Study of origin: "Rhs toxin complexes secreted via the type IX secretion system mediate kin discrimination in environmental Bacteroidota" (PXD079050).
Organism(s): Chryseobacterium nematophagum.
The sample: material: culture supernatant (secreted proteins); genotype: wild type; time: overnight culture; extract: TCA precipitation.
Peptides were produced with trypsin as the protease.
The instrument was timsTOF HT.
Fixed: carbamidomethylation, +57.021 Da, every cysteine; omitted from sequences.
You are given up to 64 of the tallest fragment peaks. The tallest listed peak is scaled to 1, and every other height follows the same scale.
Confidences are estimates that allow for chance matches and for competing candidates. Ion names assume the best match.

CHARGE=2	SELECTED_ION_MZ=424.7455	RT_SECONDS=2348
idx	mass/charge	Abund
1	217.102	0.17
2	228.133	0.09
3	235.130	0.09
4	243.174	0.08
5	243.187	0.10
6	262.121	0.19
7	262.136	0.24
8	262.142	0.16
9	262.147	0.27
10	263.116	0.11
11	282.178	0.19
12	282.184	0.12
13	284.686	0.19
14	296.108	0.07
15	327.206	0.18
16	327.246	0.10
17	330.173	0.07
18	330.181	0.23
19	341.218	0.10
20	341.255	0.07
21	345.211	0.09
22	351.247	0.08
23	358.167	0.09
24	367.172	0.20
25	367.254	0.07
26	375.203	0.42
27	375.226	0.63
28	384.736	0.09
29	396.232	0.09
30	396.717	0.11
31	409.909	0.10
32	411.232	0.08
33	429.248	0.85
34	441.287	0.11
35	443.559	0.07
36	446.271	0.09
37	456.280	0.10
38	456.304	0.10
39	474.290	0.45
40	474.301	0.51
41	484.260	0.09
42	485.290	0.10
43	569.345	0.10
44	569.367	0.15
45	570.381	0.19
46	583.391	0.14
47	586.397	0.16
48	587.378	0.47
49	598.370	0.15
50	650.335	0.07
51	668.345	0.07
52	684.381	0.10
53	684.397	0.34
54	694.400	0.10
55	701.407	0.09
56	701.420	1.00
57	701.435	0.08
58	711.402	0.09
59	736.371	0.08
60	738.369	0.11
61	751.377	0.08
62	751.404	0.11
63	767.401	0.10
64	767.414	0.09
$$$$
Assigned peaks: 701.420 (y6), 587.378 (y5), 474.290 (y4), 375.203 (b3), 684.397 (y6-NH3), 262.121 (b2), 569.367 (y5-H2O), 456.280 (y4-H2O), 684.381 (b6-H2O), 243.174 (y2-NH3), 341.255 (y3-H2O)
Peptide call: FNLDVLK
Chance of being right: 0.80
Other contenders: n/a